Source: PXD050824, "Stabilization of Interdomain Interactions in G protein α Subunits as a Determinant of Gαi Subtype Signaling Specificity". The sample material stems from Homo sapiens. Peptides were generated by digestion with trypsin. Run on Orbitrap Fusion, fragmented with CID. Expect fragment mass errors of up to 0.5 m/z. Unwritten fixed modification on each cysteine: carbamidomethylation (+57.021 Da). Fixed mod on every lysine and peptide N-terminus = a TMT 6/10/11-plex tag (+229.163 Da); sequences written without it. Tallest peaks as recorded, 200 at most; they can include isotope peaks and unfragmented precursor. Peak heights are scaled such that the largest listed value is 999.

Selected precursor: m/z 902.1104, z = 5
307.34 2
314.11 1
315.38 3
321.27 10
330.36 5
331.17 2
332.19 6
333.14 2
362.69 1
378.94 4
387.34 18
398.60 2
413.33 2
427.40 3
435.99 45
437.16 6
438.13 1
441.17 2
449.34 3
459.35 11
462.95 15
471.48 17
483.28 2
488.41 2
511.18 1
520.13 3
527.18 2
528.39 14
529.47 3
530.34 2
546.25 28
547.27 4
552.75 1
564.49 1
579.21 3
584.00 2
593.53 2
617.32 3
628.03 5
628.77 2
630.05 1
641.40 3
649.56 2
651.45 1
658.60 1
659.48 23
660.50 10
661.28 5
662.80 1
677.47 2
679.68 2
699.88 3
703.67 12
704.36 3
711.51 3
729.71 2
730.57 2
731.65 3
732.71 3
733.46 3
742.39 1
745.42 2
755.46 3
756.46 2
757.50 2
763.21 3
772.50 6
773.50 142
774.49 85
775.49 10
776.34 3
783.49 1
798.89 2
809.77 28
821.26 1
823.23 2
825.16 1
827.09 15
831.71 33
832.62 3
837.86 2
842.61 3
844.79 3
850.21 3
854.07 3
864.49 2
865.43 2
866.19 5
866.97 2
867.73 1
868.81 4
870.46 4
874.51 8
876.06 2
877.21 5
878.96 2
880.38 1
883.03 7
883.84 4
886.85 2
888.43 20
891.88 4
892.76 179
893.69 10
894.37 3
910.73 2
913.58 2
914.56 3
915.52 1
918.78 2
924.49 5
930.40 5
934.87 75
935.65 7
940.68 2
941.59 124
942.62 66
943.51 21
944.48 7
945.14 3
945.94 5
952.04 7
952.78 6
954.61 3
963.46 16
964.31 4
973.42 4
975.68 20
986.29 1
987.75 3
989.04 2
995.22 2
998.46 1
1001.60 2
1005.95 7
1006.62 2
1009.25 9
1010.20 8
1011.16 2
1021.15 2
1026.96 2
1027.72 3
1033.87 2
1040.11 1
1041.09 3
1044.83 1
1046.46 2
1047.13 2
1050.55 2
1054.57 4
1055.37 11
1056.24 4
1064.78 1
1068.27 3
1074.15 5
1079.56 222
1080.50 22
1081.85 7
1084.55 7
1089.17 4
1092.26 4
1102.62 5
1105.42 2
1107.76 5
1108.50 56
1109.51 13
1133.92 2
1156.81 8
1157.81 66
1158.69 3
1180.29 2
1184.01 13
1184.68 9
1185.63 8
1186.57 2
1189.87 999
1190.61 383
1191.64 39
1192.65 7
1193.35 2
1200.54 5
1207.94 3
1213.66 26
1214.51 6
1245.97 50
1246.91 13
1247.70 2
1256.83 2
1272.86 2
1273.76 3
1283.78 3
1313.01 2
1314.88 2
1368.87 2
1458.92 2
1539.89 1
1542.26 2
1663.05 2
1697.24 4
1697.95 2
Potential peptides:
1) TQSLNPAPFSPLTAQQMKPEKPSTLQRPQETVIR (0.60)
Labelled peaks: 773.50 is b5, 941.59 is b7, 774.49 is b5 13C, 1157.81 is a9, 942.62 is b7 13C, 435.99 is b6++, 546.25 is b3, 659.48 is b4, 660.50 is b4 13C, 547.27 is b3 13C